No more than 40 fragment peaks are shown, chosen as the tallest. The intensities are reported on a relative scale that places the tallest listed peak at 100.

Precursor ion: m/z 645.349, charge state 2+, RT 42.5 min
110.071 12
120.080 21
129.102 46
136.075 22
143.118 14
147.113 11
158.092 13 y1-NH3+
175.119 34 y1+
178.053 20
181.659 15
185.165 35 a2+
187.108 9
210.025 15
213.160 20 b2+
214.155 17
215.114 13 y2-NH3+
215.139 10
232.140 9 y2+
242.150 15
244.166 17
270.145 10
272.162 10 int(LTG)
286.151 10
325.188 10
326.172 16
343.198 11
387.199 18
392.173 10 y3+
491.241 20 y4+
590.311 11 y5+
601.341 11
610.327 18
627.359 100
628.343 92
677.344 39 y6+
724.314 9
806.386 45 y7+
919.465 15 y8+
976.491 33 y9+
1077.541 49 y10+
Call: VLTGLESVVC[Carbamidomethyl]GR
Certainty: almost certain, 99%
Alternatives: nothing close
PTMs: carbamidomethylation on C10
Elemental formula: C54H96N16O18S
Monoisotopic mass: 1288.6809 Da
Intensity explained: 39%
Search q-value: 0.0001
Protein match: Mutated in colorectal cancers (Mcc, E9PWI3)
Location: 340-351
Observed mass: 1288.683 Da
Order taken from the database: V1-L2

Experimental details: Species sampled: Mus musculus. The sample: material: keratinocytes; genotype: Cre-inducible TurboID-MAP3K1 transgenic. Proteins were digested with trypsin. Recorded with HCD fragmentation (instrument: Orbitrap Eclipse).